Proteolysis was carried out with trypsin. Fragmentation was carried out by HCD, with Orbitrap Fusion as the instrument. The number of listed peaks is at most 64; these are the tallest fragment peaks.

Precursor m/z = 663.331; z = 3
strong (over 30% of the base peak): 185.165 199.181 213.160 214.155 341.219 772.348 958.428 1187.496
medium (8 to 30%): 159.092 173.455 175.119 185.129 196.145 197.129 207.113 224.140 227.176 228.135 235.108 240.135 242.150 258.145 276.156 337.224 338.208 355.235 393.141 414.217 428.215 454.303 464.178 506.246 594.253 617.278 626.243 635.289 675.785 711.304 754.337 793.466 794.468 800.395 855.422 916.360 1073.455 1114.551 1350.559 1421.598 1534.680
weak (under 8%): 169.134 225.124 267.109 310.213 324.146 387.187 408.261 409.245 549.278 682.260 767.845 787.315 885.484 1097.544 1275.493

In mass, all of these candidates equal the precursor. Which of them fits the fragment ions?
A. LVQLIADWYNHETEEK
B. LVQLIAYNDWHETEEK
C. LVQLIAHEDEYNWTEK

LVQLIAYNDWHETEEK (B). Tally of matched b and y ions: 13 for A, 17 for B and 10 for C.

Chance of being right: 99%
Fragment annotation:
159.092  imm. W
185.129  internal-IA
185.165  a2
199.181  internal-LI-CO
207.113  internal-AY-CO
213.160  b2
214.155  internal-QL-CO
227.176  internal-LI
228.135  internal-VQ
235.108  internal-AY
242.150  internal-QL
258.145  y2-H2O
267.109  internal-HE
276.156  y2
324.146  internal-WH
341.219  b3
355.235  internal-QLI
387.187  y3-H2O
393.141  internal-YND
454.303  b4
464.178  internal-AYND
506.246  y4
594.253  y9^2+
617.278  y5-H2O
635.289  y5
675.785  y10^2+
711.304  y11^2+
754.337  y6-H2O
767.845  y12^2+
772.348  y6
958.428  y7
1073.455  y8
1187.496  y9
1350.559  y10
1421.598  y11
1534.680  y12